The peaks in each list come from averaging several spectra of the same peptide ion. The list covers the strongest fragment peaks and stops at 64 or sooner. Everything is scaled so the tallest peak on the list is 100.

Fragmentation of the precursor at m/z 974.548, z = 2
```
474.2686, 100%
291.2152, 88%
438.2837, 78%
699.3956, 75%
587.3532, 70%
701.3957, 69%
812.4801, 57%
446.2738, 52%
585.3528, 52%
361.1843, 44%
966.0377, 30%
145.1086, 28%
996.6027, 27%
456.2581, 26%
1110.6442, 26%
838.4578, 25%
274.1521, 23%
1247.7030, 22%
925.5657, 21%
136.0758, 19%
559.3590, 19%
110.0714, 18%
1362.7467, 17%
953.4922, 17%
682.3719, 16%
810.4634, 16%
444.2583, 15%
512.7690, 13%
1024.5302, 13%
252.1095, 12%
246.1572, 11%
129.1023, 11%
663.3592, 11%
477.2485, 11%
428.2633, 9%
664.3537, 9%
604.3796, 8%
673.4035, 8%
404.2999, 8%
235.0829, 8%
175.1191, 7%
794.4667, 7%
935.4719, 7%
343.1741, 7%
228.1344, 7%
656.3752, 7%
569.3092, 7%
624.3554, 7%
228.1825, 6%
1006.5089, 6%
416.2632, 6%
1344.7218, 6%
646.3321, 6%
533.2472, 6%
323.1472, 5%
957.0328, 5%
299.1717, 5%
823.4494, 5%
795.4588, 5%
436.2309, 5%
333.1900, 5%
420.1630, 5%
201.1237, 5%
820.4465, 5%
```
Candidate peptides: {"(+144.10)-ESLLNHNAIINFFK(+144.10)": "99%"}
PTMs: an iTRAQ 4-plex tag on the N-terminus and an iTRAQ 4-plex tag on K14
Intensity explained: 83%
Backbone bonds with an ion: 13 of 13
Fragment matches:
* 474.2686 = b3
* 291.2152 = y1
* 438.2837 = y2
* 699.3956 = y4
* 587.3532 = b4
* 701.3957 = b5
* 812.4801 = y5
* 446.2738 = a3
* 585.3528 = y3
* 361.1843 = b2
* 966.0377 = precursor-17(2+)
* 145.1086 = whole tag
* 996.6027 = y7
* 456.2581 = b3-18
* 1110.6442 = y8
* 838.4578 = b6
* 274.1521 = b1
* 1247.7030 = y9
* 925.5657 = y6
* 559.3590 = a4
* 110.0714 = imm H
* 682.3719 = b11(2+)
* 810.4634 = a6
* 252.1095 = int NH
* 246.1572 = a1
* 673.4035 = a5
* 794.4667 = y12(2+)
* 935.4719 = b7-17
* 343.1741 = b2-18
* 228.1344 = int LN
* 624.3554 = y9(2+)
* 1006.5089 = b8-17
* 1344.7218 = y10-17
* 323.1472 = int HNA
* 299.1717 = int NAI
* 795.4588 = y5-17
* 436.2309 = int HNAI
* 333.1900 = a2
* 201.1237 = int SL
* 820.4465 = b6-18

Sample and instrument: The sample material stems from Plasmodium falciparum. MS2 fragmentation method: HCD.